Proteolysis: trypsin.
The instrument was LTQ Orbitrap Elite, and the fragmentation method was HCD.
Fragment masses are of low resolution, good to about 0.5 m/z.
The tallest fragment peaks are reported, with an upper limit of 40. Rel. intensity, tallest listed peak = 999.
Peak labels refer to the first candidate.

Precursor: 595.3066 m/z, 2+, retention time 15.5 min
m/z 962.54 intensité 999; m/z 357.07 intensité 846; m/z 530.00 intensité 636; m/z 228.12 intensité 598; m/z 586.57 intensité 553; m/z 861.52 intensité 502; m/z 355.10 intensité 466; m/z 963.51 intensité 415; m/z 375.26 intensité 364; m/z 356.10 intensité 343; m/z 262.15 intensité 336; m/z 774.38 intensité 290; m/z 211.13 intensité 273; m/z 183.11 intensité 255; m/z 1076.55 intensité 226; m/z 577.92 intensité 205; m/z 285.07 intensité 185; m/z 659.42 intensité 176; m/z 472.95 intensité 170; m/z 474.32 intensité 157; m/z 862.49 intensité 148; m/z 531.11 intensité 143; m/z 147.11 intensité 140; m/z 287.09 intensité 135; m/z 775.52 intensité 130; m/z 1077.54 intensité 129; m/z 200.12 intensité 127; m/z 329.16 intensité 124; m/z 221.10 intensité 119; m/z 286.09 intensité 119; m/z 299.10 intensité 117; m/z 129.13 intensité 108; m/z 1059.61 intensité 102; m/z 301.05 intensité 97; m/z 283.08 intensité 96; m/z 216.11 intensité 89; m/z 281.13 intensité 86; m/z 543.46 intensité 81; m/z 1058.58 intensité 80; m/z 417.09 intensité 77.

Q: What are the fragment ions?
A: [(129.13, "y1-H2O"), (147.11, "y1"), (200.12, "a2"), (211.13, "b2-NH3"), (228.12, "b2"), (262.15, "y2"), (329.16, "b3"), (375.26, "y3"), (472.95, "y9-H2O 2+"), (474.32, "y4"), (586.57, "prec-H2O 2+"), (659.42, "y6"), (774.38, "y7"), (775.52, "y7 13C"), (861.52, "y8"), (862.49, "y8 13C"), (962.54, "y9"), (963.51, "y9 13C"), (1058.58, "y10-H2O"), (1059.61, "y10-NH3"), (1076.55, "y10"), (1077.54, "y10 13C")]

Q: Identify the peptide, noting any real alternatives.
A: LNTSDNAVIDK
Est. probability: 0.99

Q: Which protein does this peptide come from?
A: ABC transporter related (Ccel_1191, B8I0H3, Ruminiclostridium cellulolyticum), residues 112 to 122.

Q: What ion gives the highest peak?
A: The signal at m/z 962.54 is annotated y9: the last 9 residues (TSDNAVIDK), charge 1+.

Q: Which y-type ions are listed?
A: y1, y2, y3, y4, y6, y7, y8, y9 and y10.